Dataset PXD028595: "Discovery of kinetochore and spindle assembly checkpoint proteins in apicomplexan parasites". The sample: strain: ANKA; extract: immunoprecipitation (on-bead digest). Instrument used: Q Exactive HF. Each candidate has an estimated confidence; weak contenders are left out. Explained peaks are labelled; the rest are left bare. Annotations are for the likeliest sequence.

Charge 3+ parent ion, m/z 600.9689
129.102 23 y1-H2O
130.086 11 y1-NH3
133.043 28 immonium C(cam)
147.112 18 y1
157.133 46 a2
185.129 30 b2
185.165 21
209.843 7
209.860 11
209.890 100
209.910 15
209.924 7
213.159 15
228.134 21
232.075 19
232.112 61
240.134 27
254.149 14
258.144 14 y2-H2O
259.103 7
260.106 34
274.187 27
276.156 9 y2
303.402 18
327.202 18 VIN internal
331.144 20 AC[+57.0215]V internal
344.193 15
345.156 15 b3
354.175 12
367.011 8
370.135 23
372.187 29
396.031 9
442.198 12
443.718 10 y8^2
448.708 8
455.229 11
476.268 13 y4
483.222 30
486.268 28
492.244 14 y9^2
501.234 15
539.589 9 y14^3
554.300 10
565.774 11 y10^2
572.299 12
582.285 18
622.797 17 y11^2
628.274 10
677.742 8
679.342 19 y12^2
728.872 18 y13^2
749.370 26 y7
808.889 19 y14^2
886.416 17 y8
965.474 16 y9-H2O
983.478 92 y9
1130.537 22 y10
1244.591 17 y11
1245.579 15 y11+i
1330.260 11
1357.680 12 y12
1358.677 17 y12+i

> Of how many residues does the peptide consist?
16 residues long.

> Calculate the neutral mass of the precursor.
Take the m/z, subtract 1.00728, multiply what remains by 3, and you get 1799.885 Da.

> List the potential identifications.
IAC[+57.0215]VINFPHGTDSIEK (99%)